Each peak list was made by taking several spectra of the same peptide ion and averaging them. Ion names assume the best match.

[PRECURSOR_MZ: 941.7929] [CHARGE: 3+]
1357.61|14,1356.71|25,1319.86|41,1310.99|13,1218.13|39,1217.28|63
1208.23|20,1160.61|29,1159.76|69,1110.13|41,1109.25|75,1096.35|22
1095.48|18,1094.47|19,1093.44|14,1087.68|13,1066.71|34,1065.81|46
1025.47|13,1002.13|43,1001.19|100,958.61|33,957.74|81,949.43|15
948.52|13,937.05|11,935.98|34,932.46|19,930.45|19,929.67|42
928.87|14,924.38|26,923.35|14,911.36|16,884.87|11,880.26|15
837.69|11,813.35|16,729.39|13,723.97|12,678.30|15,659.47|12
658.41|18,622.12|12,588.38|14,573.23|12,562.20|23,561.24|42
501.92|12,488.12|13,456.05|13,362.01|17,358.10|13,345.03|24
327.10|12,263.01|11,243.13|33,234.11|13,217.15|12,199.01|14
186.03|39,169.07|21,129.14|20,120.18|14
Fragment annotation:
  234.11 y2 +SK
  561.24 y5 +PTE
  1087.68 y10
  837.69 y15 2+
  929.67 y17 2+ +PS
  957.74 y18 2+ +G
  1065.81 y20 2+ +ES
  1109.25 y21 2+ +S
  1159.76 y22 2+ +T
  1217.28 y23 2+ +D
  1319.86 y25 2+ +GF
  880.26 y25 3+
  186.03 b2 +GQ
  243.13 b3 +G
  129.14 y1-H2O
  217.15 y2-NH3
  169.07 b2-NH3
  488.12 b5-NH3
  935.98 p-H2O 3+
  120.18 immonium F
ID: GQGFDTSESGPSLN[+0.9840]TTRPTISKPTESK, probability 98%
Modifications: deamidation on N14 | Formula: C118H191N33O47 | Calculated mass: 2822.3570 Da | Explained intensity: 44% | Bonds covered: 12 of 26 | Stretches of unproven order: G1-Q2, E8-S9, P11-S12, L13-R17, P18-K22, P23-E25, S26-K27

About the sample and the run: Source species: Zea mays. Method used for fragmentation: HCD. MS2 resolution: low (0.5 m/z tolerance).